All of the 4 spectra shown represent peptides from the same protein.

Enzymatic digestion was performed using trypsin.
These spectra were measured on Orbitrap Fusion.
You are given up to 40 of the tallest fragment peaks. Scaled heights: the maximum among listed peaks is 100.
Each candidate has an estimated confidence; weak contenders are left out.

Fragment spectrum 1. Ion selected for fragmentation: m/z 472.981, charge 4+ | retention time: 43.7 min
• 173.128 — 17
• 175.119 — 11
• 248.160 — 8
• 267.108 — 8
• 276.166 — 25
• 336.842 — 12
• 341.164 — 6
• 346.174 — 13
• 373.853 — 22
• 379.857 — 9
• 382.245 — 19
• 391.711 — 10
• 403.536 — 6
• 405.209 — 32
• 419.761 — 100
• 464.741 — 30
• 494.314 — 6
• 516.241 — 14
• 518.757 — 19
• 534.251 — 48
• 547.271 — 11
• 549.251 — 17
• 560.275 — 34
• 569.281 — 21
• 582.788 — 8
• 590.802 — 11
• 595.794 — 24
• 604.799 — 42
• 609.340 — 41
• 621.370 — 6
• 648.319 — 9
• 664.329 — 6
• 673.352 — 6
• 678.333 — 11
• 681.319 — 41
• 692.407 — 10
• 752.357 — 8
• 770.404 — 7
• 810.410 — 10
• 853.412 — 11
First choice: HELHRHPETAFEETR
Assignment confidence: very high
Assignments:
- y4, 534.251
- b10++, 604.799
- y5, 681.319
- b9-H2O++, 560.275
- y3, 405.209
- y2, 276.166
- b10-H2O++, 595.794
- b9++, 569.281
- b8++, 518.757
- y4-H2O, 516.241
- b8+++, 346.174
- b11++, 678.333
- y1, 175.119
- y7, 853.412
- b6, 810.410
- b9+++, 379.857
- b2, 267.108
- y6, 752.357
- b10+++, 403.536
- b5, 673.352
- y5++, 341.164

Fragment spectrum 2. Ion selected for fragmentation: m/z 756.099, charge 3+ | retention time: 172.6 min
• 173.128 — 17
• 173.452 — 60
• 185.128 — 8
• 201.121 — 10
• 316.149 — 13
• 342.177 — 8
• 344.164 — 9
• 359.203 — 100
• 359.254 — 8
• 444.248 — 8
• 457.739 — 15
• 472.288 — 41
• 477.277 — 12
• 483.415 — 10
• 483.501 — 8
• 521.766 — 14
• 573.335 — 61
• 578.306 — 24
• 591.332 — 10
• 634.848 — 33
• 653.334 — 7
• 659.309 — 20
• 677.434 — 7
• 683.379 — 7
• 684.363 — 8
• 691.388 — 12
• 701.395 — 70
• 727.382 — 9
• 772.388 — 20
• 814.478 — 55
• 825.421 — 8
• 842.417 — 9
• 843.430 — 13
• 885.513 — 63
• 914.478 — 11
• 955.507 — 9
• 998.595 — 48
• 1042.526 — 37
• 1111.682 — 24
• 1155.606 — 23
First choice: TVDPM[Oxidation]VIAAQIILALQTIPSR
Assignment confidence: very high
Assignments:
- y3, 359.203
- y6, 701.395
- y8, 885.513
- y5, 573.335
- y7, 814.478
- y9, 998.595
- y4, 472.288
- b10, 1042.526
- y10, 1111.682
- b11, 1155.606
- b7, 772.388
- b6, 659.309
- a2, 173.128
- b3, 316.149
- b8, 843.430
- b9, 914.478
- b2, 201.121
- int. PM[Oxidation]V, 344.164
- b8-H2O, 825.421
- y6-NH3, 684.363
- y3-NH3, 342.177
- int. IA, 185.128
- y6-H2O, 683.379

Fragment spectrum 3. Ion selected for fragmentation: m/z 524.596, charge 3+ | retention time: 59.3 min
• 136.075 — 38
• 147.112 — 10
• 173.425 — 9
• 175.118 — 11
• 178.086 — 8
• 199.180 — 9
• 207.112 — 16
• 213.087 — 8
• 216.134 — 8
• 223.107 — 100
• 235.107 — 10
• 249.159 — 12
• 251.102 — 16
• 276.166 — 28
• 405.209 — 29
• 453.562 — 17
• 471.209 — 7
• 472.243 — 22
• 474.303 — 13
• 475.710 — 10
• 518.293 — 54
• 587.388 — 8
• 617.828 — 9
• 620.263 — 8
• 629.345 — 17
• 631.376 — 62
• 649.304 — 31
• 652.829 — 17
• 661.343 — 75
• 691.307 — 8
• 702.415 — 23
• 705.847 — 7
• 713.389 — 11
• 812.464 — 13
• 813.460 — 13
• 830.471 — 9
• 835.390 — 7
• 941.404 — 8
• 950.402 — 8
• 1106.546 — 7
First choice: SYSKEM[Oxidation]QALIETR
Assignment confidence: very high
Assignments:
- a2, 223.107
- y11++, 661.343
- y5, 631.376
- y4, 518.293
- Y immonium, 136.075
- y3, 405.209
- y2, 276.166
- y6, 702.415
- y11-CH4SO++, 629.345
- y11-NH3++, 652.829
- b2, 251.102
- y7-H2O 13C, 813.460
- y7-H2O, 812.464
- y1, 175.118
- y7, 830.471
- y10++, 617.828
- b8, 941.404
- int. SK, 216.134
- y9, 1106.546
- b8++, 471.209

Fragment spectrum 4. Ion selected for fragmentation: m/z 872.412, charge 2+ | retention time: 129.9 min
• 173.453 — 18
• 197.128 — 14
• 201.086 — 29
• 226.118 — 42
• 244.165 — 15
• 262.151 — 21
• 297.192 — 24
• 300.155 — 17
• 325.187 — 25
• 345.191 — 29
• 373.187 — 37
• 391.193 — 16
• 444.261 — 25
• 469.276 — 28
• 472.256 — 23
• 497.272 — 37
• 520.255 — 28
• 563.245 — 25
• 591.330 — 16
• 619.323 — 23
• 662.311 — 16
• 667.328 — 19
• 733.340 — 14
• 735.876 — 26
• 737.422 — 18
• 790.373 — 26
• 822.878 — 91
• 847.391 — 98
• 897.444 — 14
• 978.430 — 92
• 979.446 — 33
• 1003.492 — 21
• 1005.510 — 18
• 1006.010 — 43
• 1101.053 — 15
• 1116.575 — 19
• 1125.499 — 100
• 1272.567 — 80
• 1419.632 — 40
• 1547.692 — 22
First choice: VPGAFFFMGGAVGDESR
Assignment confidence: very high
Assignments:
- y11, 1125.499
- y9, 847.391
- y10, 978.430
- y16++, 822.878
- y12, 1272.567
- int. PGA, 226.118
- y13, 1419.632
- y3-H2O, 373.187
- int. PGAFF, 520.255
- y8, 790.373
- b4, 325.187
- a5, 444.261
- y5, 563.245
- a4, 297.192
- b6, 619.323
- b5, 472.256
- y15, 1547.692
- y2, 262.151
- int. PGAFFF, 667.328
- a6, 591.330
- y3, 391.193
- y6, 662.311
- b2, 197.128
- y7, 733.340

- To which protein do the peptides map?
  Amidohydrolase (CLOSTASPAR_05263, C0D7L6, [Clostridium] asparagiforme).

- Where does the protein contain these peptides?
  HELHRHPETAFEETR (13-27), TVDPMVIAAQIILALQTIPSR (197-217), SYSKEMQALIETR (253-265), VPGAFFFMGGAVGDESR (335-351).

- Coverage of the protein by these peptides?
  Sequence coverage: 66/384 residues, 17%.